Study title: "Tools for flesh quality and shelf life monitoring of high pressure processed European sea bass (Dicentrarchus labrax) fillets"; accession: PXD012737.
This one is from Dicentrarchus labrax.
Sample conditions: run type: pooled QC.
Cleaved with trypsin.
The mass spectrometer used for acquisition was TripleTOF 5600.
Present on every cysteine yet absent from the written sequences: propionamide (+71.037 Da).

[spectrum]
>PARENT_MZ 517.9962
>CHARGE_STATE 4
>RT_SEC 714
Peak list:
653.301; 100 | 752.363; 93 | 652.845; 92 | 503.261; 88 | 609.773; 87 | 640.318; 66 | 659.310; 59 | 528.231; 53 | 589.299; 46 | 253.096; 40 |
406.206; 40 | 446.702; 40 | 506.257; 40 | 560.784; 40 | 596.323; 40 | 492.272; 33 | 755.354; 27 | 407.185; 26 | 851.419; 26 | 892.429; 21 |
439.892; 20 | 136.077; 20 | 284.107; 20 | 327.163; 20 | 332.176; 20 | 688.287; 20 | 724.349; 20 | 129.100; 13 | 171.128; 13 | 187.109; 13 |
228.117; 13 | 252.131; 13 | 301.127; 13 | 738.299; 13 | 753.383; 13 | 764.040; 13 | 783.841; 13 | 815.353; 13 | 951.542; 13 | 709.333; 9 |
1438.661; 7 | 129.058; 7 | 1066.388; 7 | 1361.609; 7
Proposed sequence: KYDVM(+15.99)VVYYHDHPGSSR
Reliability: 0.99
Not ruled out: none close
Mods: oxidation on M5; Calculated mass: 2067.9473 Da; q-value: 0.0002; Source protein: Calsequestrin (casq1a, A0A8C4I898); Taxon: Dicentrarchus labrax
Peak annotations:
* 406.21 = y4
* 503.26 = y5
* 252.13 = y5++
* 640.32 = y6
* 755.35 = y7
* 446.70 = y8++
* 528.23 = y9++
* 609.77 = y10++
* 659.31 = y11++
* 407.19 = b3
* 506.26 = b4
* 653.30 = b5
* 752.36 = b6
* 851.42 = b7
* 783.84 = b12++
* 589.30 = b5-CH4SO
* 301.13 = internal-YH
* 136.08 = imm(Y)